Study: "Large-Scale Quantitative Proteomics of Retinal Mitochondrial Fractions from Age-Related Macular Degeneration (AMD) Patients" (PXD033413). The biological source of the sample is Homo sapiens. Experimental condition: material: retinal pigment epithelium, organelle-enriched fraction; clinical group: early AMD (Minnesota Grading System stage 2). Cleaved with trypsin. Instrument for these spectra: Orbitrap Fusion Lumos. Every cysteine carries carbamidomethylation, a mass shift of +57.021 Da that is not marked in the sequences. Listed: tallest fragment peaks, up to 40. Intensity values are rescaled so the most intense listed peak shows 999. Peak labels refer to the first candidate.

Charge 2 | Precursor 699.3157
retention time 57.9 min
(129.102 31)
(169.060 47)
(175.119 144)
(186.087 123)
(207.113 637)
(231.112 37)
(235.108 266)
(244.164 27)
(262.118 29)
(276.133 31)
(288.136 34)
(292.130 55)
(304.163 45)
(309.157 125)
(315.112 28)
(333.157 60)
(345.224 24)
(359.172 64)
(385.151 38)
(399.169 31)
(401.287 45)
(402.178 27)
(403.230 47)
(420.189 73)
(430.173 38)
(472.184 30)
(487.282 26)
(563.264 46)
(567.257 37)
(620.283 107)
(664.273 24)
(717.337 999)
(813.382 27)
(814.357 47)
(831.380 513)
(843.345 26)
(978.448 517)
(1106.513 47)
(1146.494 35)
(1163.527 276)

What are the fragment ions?
175.119	y1
186.087	int GQ
207.113	a2
235.108	b2
262.118	int FN
276.133	int QF
292.130	b3
304.163	y2
315.112	int PGC
333.157	int FGQ
359.172	y6²⁺
402.178	b4-H2O
403.230	y3
420.189	b4
563.264	y4
567.257	b5
620.283	y5
664.273	b6-NH3
717.337	y6
814.357	y7-NH3
831.380	y7
978.448	y8
1106.513	y9
1146.494	y10-NH3
1163.527	y10

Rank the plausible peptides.
SFGQFNPGCVER
Chance of being right: 99%
Competing matches: none

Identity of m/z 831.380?
The signal at m/z 831.380 is annotated y7: the last 7 residues (NPGCVER), charge 1+.

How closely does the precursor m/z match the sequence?
Error in ppm: -1.8 (calculated m/z 699.3170).